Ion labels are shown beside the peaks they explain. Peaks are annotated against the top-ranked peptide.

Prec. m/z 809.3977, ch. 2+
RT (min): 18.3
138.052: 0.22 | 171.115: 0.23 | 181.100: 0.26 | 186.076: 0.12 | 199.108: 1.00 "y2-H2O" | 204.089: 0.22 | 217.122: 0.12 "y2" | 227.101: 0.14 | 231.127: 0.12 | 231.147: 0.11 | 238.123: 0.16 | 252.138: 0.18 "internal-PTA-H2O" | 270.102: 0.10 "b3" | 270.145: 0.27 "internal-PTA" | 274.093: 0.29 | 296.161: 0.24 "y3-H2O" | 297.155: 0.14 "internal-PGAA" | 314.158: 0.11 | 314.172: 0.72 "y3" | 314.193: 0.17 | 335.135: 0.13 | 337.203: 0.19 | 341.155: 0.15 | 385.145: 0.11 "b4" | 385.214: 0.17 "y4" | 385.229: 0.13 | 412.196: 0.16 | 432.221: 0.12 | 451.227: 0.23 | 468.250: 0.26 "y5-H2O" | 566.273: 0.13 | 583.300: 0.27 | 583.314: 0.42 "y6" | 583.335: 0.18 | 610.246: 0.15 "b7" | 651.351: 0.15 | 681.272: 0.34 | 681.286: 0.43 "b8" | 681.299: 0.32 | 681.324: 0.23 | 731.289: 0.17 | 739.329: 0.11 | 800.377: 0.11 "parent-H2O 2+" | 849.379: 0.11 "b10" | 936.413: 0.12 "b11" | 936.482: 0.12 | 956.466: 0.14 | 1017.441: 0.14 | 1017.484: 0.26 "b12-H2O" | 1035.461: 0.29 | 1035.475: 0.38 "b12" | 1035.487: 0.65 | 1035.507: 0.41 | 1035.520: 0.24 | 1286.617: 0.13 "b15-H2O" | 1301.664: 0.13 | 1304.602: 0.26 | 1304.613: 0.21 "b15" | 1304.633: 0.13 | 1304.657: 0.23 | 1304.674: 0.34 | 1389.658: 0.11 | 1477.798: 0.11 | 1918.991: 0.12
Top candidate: DPGDPGAAPASVPTAPTP, probability 99%
Modifications: none
Theoretical neutral mass: 1616.7682 Da
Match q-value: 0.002
Order taken from the database: D1-G3, P5-A7, P9-A10, P13-T14, T17-P18

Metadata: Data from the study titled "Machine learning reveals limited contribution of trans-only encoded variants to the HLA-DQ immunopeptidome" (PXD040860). The biological material was derived from Homo sapiens. Conditions of this sample: run type: fraction series; strain: IHW09075; material: HLA-homozygous B lymphoblastoid cells; medium: RPMI with 15% fetal bovine serum and sodium pyruvate; extract: HLA-DQ-bound peptides (SPVL3 antibody affinity eluate); fraction: RP-HPLC fraction 18. Undigested sample; no protease applied. Instrument | TripleTOF 5600.